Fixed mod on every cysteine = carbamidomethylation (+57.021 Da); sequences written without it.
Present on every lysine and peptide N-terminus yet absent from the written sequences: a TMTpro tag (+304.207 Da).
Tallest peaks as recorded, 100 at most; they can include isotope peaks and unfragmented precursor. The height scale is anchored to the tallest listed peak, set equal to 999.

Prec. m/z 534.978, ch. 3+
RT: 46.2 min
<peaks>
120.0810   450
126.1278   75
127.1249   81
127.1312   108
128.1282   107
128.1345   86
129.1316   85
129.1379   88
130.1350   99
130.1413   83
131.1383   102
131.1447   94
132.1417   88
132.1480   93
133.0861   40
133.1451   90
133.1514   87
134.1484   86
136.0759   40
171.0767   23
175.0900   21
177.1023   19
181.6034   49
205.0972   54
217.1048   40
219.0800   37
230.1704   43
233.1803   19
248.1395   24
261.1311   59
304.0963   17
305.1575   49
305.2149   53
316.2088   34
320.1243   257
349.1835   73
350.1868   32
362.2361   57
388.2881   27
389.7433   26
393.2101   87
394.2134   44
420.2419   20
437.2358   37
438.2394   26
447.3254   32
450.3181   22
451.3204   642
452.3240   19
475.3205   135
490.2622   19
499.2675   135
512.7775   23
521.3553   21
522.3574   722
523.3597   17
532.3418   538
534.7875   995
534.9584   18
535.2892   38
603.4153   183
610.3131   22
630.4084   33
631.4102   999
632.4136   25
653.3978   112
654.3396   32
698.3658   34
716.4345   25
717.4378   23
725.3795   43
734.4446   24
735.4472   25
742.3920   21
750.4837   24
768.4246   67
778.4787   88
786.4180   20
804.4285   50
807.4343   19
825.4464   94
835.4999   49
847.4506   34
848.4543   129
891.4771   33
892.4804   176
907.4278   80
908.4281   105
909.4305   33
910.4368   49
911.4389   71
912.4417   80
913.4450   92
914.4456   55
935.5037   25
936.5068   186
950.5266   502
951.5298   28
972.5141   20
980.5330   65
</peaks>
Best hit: GIGVFGDMAK, high
Chemical formula: C60[13C]14H121N13[15N]4O19S
Theoretical neutral mass: 1601.9096 Da
Share of listed intensity explained: 64%
Cleavages seen: 9 of 9
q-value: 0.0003
Source protein: Methionine--tRNA ligase, cytoplasmic (Mars1, Q68FL6)
Species: Mus musculus
Marked peaks:
451.3204,y1
522.3574,y2
653.3978,y3
768.4246,y4
825.4464,y5
972.5141,y6
362.2361,b1
475.3205,b2
532.3418,b3
631.4102,b4
778.4787,b5
835.4999,b6
950.5266,b7
807.4343,y5-H2O
447.3254,a2
603.4153,a4
750.4837,a5
177.1023,internal FG-CO
205.0972,internal FG
304.0963,internal GDM
320.1243,internal FGD
120.0810,imm(F)
305.2149,whole tag
126.1278,tag reporter
127.1249,tag reporter
127.1312,tag reporter
128.1282,tag reporter
128.1345,tag reporter
129.1316,tag reporter
129.1379,tag reporter
130.1350,tag reporter
130.1413,tag reporter
131.1383,tag reporter
131.1447,tag reporter
132.1417,tag reporter
132.1480,tag reporter
133.1451,tag reporter
133.1514,tag reporter
134.1484,tag reporter
452.3240,y1 13C
523.3597,y2 13C
632.4136,b4 13C
951.5298,b7 13C

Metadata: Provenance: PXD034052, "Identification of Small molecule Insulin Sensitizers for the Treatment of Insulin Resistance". The sample comes from Mus musculus. Experimental condition: multiplex: pooled TMTpro-16plex channels of mixed experimental conditions. Proteolytic enzyme: trypsin. Spectra were acquired by HCD fragmentation; the instrument was Orbitrap Eclipse.